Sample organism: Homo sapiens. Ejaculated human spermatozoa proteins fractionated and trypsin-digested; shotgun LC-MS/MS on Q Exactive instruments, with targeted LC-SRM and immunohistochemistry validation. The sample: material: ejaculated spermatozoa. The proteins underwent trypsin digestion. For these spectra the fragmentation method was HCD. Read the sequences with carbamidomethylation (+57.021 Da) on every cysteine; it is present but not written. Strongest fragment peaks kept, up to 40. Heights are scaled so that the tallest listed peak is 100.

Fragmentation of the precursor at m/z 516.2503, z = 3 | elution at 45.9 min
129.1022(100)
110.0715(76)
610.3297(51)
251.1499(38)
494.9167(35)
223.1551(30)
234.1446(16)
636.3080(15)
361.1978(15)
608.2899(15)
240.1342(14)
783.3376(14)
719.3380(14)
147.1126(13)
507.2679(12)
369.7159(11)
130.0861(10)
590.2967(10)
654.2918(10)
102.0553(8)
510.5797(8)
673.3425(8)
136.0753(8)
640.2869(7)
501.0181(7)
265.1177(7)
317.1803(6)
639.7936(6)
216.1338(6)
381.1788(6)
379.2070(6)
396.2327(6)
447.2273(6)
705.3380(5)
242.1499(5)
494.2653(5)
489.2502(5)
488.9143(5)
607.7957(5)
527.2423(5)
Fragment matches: {"y1": 147.11, "y2": 234.14, "y3": 381.18, "y4": 494.27, "y5": 654.29, "y6": 783.34, "y11 2+": 705.34, "b2": 251.15, "b3": 379.21, "b4": 507.27, "b5": 636.31, "b7 2+": 447.23, "b8 2+": 527.24, "y1-H2O": 129.10, "y1-NH3": 130.09, "y2-H2O": 216.13, "y3-CH4SO": 317.18, "y5-CH4SO": 590.30, "y6-CH4SO": 719.34, "y10-H2O 2+": 639.79, "y10-NH3 2+": 640.29, "y11-CH4SO 2+": 673.34, "b3-H2O": 361.20, "b4-H2O": 489.25, "a2": 223.16, "parent-CH4SO 3+": 494.92, "parent-NH3 3+": 510.58, "internal LQ": 242.15, "imm E": 102.06, "imm H": 110.07}
Ranked matches:
- HLQQEKECLM[Oxidation]SK | very strong
Precursor error: +0.7 ppm | Matched intensity: 80% | Backbone bonds with an ion: 11 of 11 | Taxon: Homo sapiens